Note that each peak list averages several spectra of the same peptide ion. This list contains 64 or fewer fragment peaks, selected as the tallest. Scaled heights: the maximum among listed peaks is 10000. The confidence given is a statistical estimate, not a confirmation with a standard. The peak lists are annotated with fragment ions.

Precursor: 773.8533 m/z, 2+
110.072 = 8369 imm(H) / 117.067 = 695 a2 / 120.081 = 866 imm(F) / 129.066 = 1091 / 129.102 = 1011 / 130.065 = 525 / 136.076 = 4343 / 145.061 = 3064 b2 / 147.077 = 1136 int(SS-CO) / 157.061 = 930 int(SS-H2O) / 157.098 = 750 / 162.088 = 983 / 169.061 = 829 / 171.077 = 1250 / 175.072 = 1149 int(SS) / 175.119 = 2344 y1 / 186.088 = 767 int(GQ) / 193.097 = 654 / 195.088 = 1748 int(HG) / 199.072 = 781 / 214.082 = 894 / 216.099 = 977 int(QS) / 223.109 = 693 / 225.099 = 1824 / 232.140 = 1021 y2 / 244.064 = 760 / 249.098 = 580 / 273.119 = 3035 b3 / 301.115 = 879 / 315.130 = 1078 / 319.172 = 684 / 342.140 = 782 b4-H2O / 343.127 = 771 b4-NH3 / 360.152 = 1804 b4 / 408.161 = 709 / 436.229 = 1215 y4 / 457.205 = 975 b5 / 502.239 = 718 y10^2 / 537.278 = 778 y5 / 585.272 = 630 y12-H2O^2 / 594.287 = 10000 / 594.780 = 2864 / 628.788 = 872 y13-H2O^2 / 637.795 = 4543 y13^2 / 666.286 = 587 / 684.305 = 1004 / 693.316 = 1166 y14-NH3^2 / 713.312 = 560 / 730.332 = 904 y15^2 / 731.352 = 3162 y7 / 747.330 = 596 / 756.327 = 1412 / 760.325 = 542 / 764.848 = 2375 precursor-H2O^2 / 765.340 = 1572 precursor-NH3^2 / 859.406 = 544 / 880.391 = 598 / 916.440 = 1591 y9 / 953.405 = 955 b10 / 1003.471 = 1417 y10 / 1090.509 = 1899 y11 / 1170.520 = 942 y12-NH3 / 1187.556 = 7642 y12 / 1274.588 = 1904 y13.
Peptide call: SGQSPSSGQHGTGFGR
Confidence in the match: 99%
Mods: none
Calculated monoisotopic mass: 1545.6920 Da
Matched intensity: 62%
Backbone bonds with an ion: 13 of 15
Taxon: Homo sapiens
Residues the ladder does not order: G8-Q9, G13-F14

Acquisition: The specimen is from Homo sapiens. Peptides were fragmented with HCD.